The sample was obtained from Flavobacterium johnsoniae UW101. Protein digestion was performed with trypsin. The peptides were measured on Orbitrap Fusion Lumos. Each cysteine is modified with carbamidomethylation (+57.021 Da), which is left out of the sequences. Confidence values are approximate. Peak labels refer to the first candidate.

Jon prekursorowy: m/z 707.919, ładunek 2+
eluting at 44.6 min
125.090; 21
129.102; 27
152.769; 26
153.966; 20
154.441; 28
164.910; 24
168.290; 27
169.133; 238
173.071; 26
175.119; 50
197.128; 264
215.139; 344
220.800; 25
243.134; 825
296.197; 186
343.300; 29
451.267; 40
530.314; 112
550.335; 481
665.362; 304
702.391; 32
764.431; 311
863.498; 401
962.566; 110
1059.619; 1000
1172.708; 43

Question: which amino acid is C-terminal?
That is arginine (R).

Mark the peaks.
175.119 = y1 +R, 451.267 = y3 +LY, 550.335 = y4 +V, 665.362 = y5 +N[Deamidated], 764.431 = y6 +V, 863.498 = y7 +V, 962.566 = y8 +V, 1059.619 = y9 +P, 530.314 = y9(2+), 1172.708 = y10 +I, 243.134 = b2 +IE, 215.139 = a2, 169.133 = int. PV-CO, 197.128 = int. PV, 296.197 = int. PVV

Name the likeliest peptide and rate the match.
IEIPVVVN[Deamidated]VLYR 99%